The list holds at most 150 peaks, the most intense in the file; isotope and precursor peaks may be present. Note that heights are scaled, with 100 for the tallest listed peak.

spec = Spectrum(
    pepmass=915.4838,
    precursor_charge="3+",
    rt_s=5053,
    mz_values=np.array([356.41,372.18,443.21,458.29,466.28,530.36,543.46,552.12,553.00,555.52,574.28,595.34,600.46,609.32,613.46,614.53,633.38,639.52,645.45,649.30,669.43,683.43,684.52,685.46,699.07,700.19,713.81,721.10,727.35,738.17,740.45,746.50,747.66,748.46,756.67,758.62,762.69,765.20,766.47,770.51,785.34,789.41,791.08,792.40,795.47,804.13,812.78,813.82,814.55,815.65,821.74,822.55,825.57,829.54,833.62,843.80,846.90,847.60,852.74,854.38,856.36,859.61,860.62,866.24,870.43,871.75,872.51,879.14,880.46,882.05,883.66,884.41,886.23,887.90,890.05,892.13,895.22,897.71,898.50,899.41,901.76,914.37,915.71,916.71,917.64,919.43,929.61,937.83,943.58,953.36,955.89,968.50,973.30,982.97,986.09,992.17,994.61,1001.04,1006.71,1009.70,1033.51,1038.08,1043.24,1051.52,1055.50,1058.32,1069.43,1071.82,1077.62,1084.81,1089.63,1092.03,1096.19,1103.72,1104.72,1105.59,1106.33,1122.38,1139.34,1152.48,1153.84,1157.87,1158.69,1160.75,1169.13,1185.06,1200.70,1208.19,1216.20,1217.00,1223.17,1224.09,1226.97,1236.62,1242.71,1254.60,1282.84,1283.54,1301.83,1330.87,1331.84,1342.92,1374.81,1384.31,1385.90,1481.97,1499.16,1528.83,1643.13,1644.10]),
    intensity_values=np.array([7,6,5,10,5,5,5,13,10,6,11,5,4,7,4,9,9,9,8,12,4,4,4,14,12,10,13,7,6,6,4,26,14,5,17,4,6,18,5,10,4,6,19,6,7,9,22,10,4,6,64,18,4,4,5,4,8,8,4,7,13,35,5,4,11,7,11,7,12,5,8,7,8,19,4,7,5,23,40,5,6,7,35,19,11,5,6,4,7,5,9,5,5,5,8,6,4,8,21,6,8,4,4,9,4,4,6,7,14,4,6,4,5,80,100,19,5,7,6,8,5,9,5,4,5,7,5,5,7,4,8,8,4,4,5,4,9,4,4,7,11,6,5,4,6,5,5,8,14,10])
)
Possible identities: {"AKIELSTAQESE[Methyl]INLPFITADASGPK": "low, 50%", "AKIELSTAQE[Methyl]SEINLPFITADASGPK": "very low, 25%", "AKIE[Methyl]LSTAQESEINLPFITADASGPK": "very low, 5%"}
The doubt is over which residue is modified.
Measured neutral mass: 2743.430 Da
Peak identities for the first candidate: b5 555.52; y6 574.28; a6 614.53; y7 645.45; b13-H2O^2+ 699.07; y8 746.50; y8 13C 747.66; b14^2+ 765.20; b15-H2O^2+ 812.78; b8 814.55; b15^2+ 821.74; y9 859.61; y9 13C 860.62; b16^2+ 870.43; y10 1006.71; b10 1071.82; y11 1103.72; b12 1301.83; y13 1330.87; b14 1528.83

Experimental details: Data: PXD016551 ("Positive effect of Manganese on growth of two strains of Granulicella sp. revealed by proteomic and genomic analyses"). Source species: Granulicella sp. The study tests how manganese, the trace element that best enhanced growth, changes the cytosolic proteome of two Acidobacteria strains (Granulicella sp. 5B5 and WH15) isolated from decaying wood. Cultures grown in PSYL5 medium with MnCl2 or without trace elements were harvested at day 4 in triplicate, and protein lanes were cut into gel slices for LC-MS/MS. The enzyme used for digestion was trypsin. Fragmentation by CID; spectra measured on LTQ Orbitrap Velos. MS2 resolution: low (0.5 m/z tolerance).